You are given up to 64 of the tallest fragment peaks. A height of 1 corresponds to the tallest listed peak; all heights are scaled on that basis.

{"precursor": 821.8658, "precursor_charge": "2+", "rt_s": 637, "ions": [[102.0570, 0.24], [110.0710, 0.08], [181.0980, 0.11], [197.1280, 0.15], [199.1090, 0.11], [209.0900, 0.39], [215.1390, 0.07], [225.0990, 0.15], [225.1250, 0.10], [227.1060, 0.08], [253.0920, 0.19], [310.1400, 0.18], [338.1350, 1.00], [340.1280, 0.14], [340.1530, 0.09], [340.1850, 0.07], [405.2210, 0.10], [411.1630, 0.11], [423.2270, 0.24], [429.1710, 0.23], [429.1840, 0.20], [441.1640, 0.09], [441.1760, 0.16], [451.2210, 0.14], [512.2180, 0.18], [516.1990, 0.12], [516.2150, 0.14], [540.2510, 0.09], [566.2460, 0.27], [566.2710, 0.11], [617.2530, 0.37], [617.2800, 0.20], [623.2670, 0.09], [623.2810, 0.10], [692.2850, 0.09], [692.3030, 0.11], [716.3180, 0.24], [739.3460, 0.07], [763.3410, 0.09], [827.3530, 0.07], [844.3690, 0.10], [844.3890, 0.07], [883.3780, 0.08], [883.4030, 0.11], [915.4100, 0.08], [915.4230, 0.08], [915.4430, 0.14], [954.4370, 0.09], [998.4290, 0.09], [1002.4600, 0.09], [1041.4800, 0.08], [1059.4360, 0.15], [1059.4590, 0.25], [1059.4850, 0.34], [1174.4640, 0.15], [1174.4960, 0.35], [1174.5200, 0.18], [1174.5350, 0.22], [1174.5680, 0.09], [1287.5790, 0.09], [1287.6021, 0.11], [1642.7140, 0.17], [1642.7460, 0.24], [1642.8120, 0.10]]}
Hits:
1. EPELDGSAQVTSHDAS: 99%
Modifications: none | Formula: C66H103N19O30 | Cleavages seen: 11 of 15 | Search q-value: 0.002 | Protein: Glucose-6-phosphate isomerase (GPI, P06744) | Protein positions: 526-541 | Protein's organism: Homo sapiens | Order not shown by the fragments: E1-P2, H13-S16
Assigned peaks:
m/z 110.0710: imm(H)
m/z 199.1090: a2
m/z 209.0900: b2-H2O
m/z 225.0990: int SH
m/z 227.1060: b2
m/z 253.0920: int HD
m/z 338.1350: b3-H2O
m/z 340.1850: int PEL
m/z 411.1630: y4-H2O
m/z 429.1710: y4
m/z 441.1760: int TSHD
m/z 451.2210: b4-H2O
m/z 516.1990: y5
m/z 566.2460: b5-H2O
m/z 617.2530: y6
m/z 623.2670: b6-H2O
m/z 716.3180: y7
m/z 827.3530: y8-NH3
m/z 844.3890: y8
m/z 915.4230: y9
m/z 1002.4600: y10
m/z 1041.4800: y11-H2O
m/z 1059.4590: y11
m/z 1174.4960: y12
m/z 1287.5790: y13
m/z 1642.7140: parent

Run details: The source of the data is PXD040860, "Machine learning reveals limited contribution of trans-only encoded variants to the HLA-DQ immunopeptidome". Species: Homo sapiens. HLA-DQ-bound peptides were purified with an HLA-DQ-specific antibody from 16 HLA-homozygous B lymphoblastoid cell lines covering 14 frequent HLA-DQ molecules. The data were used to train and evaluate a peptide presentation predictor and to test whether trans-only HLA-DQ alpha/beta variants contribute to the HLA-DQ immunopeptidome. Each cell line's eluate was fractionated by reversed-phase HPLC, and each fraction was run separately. Conditions of this sample: run type: fraction series; strain: IHW09090; material: HLA-homozygous B lymphoblastoid cells; medium: RPMI with 15% fetal bovine serum and sodium pyruvate; extract: HLA-DQ-bound peptides (SPVL3 antibody affinity eluate); fraction: RP-HPLC fraction 16. The experiment did not involve protease digestion of the sample. Instrument used: TripleTOF 5600.